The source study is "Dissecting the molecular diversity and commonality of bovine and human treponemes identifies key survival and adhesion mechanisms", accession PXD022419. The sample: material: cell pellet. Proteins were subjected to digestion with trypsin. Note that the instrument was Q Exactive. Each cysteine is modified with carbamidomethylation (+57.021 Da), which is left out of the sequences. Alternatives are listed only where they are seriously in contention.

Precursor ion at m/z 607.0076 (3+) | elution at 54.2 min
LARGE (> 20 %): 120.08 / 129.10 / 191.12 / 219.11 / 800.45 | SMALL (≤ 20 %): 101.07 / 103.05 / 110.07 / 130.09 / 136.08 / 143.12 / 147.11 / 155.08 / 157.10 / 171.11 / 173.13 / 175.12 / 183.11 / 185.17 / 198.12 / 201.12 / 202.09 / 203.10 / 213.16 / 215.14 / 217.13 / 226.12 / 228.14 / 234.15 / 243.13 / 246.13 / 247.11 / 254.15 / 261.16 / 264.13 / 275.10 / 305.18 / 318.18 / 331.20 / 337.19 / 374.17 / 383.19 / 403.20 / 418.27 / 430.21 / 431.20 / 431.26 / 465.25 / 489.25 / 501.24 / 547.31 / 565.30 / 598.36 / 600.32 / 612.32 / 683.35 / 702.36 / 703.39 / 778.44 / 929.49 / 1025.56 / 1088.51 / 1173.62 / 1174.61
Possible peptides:
#1 FAVLSKPFEPGVELSAK | 99%
Mods: none
Chemical formula: C86H135N19O24
Share of listed intensity explained: 69%
Cleavages seen: 11 of 16
Labelled peaks:
ion	m/z
imm(F)	120.08
y1-H2O	129.10
y1-NH3	130.09
int. AV-CO	143.12
y1	147.11
int. PG	155.08
int. GV	157.10
int. AV	171.11
int. VL-CO	185.17
a2	191.12
y2-NH3	201.12
int. VL	213.16
int. EL-CO	215.14
b2	219.11
int. EL	243.13
int. PGV	254.15
y3	305.18
b3	318.18
int. PFE	374.17
int. EPGV	383.19
y4	418.27
int. FEPG	431.20
b4	431.26
y9++	465.25
y5	547.31
y7	703.39
y8	800.45
y9	929.49
b11	1173.62